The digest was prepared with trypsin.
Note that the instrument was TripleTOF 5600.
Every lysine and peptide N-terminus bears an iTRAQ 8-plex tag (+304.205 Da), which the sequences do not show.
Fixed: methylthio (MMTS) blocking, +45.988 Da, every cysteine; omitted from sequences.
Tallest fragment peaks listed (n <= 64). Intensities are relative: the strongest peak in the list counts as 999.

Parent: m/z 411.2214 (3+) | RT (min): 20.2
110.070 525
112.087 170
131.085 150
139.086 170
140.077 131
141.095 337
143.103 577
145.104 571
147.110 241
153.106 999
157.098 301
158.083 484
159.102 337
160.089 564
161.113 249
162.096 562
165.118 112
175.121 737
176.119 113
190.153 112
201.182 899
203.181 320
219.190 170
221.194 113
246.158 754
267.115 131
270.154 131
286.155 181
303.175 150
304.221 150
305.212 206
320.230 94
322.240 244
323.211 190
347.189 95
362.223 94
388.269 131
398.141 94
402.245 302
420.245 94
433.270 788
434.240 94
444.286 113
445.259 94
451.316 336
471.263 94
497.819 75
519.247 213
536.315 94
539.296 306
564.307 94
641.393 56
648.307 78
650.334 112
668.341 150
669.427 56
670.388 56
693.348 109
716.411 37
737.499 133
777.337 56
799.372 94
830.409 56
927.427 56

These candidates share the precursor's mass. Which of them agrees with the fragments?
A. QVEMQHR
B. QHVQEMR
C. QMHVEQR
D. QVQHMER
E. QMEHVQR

E fits best. Matches among the b and y ions: 3 for A, 3 for B, 6 for C, 3 for D and 11 for E.

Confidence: 99%
Peaks accounted for: 110.07: Imm-H, 112.09: Imm-R-NH3, 175.12: y1, 270.15: y4²⁺, 286.16: y2-NH3, 303.18: y2, 305.21: intact tag, 402.25: y3, 433.27: b1, 536.32: a2, 539.30: y4, 564.31: b2, 650.33: y5-H2O, 668.34: y5, 693.35: b3, 799.37: y6, 830.41: b4